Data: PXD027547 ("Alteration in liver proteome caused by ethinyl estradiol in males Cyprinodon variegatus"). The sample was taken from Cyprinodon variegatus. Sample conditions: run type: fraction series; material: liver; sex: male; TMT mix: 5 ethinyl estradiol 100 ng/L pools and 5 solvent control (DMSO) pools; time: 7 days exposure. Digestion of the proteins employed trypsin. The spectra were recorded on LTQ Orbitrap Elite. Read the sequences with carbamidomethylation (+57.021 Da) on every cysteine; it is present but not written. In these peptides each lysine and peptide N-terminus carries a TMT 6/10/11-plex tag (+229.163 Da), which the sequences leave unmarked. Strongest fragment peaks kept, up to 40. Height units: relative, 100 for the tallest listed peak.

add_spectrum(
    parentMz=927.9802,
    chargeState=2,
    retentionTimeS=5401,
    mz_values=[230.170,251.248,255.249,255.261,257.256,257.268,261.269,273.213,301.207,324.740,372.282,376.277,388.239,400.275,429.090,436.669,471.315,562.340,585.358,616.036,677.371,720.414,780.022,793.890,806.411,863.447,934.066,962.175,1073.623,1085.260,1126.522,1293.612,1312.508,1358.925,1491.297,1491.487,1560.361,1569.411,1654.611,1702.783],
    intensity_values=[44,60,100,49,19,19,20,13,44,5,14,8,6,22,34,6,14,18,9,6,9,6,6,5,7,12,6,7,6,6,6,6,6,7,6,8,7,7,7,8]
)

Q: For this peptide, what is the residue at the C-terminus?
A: K, that is, lysine.

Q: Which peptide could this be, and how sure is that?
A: AVANYDSVEDGEK
Chance of being right: 0.99
Runners-up: none in contention

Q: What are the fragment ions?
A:
376.277 → y1
562.340 → y3
677.371 → y4
806.411 → y5
301.207 → b1
400.275 → b2
471.315 → b3
585.358 → b4
863.447 → b6
1293.612 → b10
273.213 → a1
372.282 → a2
230.170 → tag ion

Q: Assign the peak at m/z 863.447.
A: You are looking at b6 at m/z 863.447, which corresponds to the first 6 residues (AVANYD), charge 1+.

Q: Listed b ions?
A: b1, b2, b3, b4, b6 and b10.